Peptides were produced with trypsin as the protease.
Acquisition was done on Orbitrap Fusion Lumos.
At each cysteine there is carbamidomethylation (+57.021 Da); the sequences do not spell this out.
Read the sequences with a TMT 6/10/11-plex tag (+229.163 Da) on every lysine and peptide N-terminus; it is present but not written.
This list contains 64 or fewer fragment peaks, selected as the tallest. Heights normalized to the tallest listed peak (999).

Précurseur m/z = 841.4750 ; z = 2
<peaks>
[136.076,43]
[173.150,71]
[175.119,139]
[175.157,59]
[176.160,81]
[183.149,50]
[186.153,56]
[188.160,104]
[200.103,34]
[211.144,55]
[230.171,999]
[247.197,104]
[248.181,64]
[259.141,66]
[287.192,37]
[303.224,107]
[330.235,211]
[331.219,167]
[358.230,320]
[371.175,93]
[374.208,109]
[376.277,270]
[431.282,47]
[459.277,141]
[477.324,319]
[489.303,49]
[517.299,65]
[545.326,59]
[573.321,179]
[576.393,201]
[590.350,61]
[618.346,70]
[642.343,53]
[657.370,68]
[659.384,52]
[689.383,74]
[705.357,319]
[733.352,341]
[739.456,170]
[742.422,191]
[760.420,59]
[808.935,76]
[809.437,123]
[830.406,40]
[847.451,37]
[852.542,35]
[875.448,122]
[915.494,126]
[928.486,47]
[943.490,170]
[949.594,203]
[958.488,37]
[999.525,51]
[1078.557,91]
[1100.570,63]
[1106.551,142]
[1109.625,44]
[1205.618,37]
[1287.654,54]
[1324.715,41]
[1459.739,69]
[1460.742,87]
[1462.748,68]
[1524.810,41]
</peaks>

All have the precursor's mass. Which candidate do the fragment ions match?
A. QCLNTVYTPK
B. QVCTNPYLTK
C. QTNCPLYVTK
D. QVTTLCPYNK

Best fit: C

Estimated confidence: secure, 99%
Peak assignments: 136.08 -> imm. Y; 230.17 -> whole tag; 330.24 -> a1; 358.23 -> b1; 371.18 -> internal CPL; 374.21 -> internal PLY; 376.28 -> y1; 431.28 -> a2; 459.28 -> b2; 477.32 -> y2; 545.33 -> a3; 573.32 -> b3; 576.39 -> y3; 705.36 -> a4; 733.35 -> b4; 739.46 -> y4; 830.41 -> b5; 852.54 -> y5; 915.49 -> a6; 943.49 -> b6; 949.59 -> y6; 1078.56 -> a7; 1106.55 -> b7; 1109.63 -> y7; 1205.62 -> b8; 1324.72 -> y9